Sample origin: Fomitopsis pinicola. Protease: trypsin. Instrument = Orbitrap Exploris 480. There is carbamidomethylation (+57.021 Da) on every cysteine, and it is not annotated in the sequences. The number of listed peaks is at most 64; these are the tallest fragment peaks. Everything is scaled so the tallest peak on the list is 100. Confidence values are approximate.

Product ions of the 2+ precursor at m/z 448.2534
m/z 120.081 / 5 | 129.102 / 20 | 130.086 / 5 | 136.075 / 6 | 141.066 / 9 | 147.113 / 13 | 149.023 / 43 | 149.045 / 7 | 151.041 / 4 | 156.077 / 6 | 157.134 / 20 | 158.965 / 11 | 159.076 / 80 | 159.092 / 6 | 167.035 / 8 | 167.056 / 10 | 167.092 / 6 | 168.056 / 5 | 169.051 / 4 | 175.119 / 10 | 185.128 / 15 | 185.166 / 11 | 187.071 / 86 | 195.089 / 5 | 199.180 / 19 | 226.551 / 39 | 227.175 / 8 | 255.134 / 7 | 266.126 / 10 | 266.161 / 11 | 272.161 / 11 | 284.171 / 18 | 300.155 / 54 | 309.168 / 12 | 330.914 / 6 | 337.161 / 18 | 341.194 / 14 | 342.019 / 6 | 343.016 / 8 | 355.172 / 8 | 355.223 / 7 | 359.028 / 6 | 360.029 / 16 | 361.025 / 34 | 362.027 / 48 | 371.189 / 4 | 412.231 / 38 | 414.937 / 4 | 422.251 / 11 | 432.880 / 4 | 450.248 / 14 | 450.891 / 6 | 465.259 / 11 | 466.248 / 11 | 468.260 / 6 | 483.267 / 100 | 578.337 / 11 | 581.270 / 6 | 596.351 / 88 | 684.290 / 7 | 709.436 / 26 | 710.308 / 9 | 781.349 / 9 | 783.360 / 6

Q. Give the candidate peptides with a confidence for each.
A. DALLAAGHK
Estimated probability: 99%

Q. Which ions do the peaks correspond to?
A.
147.113  y1 +K
284.171  y2 +H
341.194  y3 +G
412.231  y4 +A
483.267  y5 +A
596.351  y6 +L
709.436  y7 +L
355.223  y7^2+
187.071  b2 +DA
300.155  b3 +L
129.102  y1-H2O
130.086  y1-NH3
266.161  y2-H2O
159.076  a2
272.161  a3
157.134  internal AL-CO
167.092  internal GH-CO
185.128  internal AL
195.089  internal GH
199.180  internal LL-CO
227.175  internal LL
266.126  internal AGH
337.161  internal AAGH

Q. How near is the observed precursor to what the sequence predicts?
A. Using the theoretical m/z of 448.2534, one obtains an error of -0.1 ppm.